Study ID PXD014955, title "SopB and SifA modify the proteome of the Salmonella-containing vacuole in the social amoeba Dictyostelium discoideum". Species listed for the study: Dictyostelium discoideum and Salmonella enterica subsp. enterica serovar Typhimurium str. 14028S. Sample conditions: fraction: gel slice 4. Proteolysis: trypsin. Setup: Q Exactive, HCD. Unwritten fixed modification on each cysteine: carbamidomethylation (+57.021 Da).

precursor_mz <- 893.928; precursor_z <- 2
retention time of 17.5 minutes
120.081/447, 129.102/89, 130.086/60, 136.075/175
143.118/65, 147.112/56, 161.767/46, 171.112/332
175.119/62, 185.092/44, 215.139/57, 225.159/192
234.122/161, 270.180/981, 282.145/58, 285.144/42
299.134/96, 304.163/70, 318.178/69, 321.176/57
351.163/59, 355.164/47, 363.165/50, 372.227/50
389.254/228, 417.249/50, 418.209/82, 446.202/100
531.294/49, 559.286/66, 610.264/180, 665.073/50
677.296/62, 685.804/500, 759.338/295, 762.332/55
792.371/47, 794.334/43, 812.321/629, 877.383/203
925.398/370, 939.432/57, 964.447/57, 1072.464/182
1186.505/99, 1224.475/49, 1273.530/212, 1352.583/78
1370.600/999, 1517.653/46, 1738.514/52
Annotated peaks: 147.112 y1 +K, 321.176 y3 +SS, 610.264 y6 +SSD, 812.321 y8 +SD, 925.398 y9 +I, 1072.464 y10 +F, 1186.505 y11 +N, 1370.600 y13 +PS, 685.804 y13++, 1517.653 y14 +F, 759.338 y14++, 171.112 b2 +IG, 270.180 b3 +V, 417.249 b4 +F, 129.102 y1-H2O, 130.086 y1-NH3, 1352.583 y13-H2O, 677.296 y13-NH3++, 143.118 a2, 389.254 a4, 185.092 int. PS, 299.134 int. PSN, 304.163 int. GVF, 446.202 int. FPSN, 559.286 int. PSNFI, 120.081 imm. F
Best hit: IGVFPSNFISDSSDSSK, probability 0.99
Monoisotopic mass: 1785.8421 Da | Intensity explained: 75% | Protein match: SH3 and F-BAR domain-containing protein DDB_G0271676 (DDB_G0271676, Q75JD4) | Neutral mass: 1785.841 Da | Order taken from the database: I1-G2, P5-S6, S10-D11, S12-D14